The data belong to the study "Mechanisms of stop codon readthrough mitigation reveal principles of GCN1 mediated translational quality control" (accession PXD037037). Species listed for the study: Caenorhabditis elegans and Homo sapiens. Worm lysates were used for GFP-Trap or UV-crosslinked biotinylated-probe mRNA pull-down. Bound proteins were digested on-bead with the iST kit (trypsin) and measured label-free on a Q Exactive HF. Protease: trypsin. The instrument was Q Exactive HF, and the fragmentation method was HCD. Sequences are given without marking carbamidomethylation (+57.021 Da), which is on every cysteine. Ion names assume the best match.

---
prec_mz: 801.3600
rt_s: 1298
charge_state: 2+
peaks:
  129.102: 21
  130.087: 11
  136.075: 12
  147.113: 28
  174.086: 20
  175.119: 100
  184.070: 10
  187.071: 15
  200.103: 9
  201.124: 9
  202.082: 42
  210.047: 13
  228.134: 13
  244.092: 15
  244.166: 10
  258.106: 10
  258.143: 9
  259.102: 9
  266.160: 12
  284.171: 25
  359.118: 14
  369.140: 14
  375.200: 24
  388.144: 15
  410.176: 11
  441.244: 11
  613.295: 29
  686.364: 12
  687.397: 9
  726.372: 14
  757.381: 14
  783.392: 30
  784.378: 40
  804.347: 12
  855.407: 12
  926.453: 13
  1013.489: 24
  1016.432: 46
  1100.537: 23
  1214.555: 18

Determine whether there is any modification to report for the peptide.
No, none.

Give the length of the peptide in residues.
Residue count: 15.

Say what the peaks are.
147.113	y1
284.171	y2
613.295	y5
726.372	y6
855.407	y7
926.453	y8
1013.489	y9
1100.537	y10
1214.555	y11
202.082	b2
259.102	b3
388.144	b4
129.102	y1-H2O
130.087	y1-NH3
266.160	y2-H2O
184.070	b2-H2O
174.086	a2

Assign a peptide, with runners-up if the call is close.
1) NSGENSSAEIAEEHK - 99%